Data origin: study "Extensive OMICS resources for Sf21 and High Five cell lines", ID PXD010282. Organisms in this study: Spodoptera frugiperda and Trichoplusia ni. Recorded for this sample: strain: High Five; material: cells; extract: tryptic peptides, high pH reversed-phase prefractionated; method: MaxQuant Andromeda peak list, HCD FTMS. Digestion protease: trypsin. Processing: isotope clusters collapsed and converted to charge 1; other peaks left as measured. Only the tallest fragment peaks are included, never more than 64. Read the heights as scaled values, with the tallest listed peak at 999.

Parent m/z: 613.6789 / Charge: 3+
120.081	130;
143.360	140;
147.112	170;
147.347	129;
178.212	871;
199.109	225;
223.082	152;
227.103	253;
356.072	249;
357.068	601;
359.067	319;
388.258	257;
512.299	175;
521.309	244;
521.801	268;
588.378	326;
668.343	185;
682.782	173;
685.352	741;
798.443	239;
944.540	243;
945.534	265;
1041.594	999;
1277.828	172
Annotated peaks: y1 (147.112) | y3 (388.258) | y5 (588.378) | y8 (944.540) | y9 (1041.594) | y9²⁺ (521.309) | b6 (685.352) | b7 (798.443) | y9-H2O²⁺ (512.299) | internal-PE-CO (199.109) | internal-PE (227.103)
Peptide call: DNKVEVLPENISLLQK 90%
Elemental formula: C81H139N21O27; Monoisotopic mass: 1838.0149 Da; Mass error: -0.0 ppm; Share of listed intensity explained: 51%; Backbone bonds with an ion: 6 of 15; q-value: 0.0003; Observed mass: 1838.015 Da; Order not shown by the fragments: D1-V6, E9-I11, S12-L13, L14-Q15